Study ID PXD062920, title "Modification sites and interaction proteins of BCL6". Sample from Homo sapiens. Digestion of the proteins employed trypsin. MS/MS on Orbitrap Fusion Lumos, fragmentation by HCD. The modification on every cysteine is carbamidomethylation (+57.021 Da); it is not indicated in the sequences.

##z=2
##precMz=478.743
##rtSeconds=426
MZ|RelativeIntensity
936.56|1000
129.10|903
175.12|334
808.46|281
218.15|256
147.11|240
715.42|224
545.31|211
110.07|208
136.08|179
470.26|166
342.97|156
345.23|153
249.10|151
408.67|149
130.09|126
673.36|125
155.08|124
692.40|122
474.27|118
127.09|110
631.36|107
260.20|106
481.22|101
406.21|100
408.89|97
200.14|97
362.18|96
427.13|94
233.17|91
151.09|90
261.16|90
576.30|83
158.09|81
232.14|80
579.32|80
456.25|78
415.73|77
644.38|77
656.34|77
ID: GPEQAELGR
Certainty: 99%
Share of listed intensity explained: 21%; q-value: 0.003; Taxon: Homo sapiens; Neutral mass: 955.471 Da; Cleavage: one end was not made by the enzyme
Peak labels: [(175.12, "y1+"), (545.31, "y5+"), (345.23, "y3+"), (673.36, "y6+"), (155.08, "b2+"), (474.27, "y4+"), (127.09, "a2+"), (158.09, "y1-NH3+"), (232.14, "y2+"), (456.25, "y4-H2O+"), (656.34, "y6-NH3+")]